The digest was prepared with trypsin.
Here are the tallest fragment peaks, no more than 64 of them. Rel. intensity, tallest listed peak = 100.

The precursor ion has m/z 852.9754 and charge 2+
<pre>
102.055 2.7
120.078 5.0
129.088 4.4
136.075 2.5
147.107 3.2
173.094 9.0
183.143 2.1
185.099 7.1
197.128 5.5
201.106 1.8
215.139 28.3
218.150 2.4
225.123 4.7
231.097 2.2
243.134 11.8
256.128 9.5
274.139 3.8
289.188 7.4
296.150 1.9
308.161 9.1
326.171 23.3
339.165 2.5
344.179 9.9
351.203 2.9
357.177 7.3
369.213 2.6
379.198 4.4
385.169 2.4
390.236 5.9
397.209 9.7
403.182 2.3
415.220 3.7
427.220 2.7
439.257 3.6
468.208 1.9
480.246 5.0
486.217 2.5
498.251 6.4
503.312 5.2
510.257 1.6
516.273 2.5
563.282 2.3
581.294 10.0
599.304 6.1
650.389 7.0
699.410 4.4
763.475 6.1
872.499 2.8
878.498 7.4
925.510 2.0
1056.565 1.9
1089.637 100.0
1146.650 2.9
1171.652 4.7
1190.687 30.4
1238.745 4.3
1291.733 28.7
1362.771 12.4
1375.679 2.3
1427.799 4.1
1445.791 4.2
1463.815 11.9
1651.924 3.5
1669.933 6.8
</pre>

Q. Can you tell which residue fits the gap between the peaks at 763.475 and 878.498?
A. A difference of 115.023 is observed; it matches aspartate (D), residue mass 115.027.

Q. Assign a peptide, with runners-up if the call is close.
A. EITATTPLDIFLTAAK
ID confidence: 0.99

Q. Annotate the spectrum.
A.
- a1, 102.055
- imm(F), 120.078
- a2, 215.139
- y2, 218.150
- b2-H2O, 225.123
- b2, 243.134
- TAT-H2O internal, 256.128
- TAT internal, 274.139
- y3, 289.188
- b3-H2O, 326.171
- b3, 344.179
- y4, 390.236
- b4-H2O, 397.209
- b4, 415.220
- TPLD internal, 427.220
- PLDI internal, 439.257
- b5-H2O, 498.251
- b5, 516.273
- b6-H2O, 599.304
- y6, 650.389
- PLDIFL internal, 699.410
- y7, 763.475
- y8, 878.498
- y14-NH3, 1445.791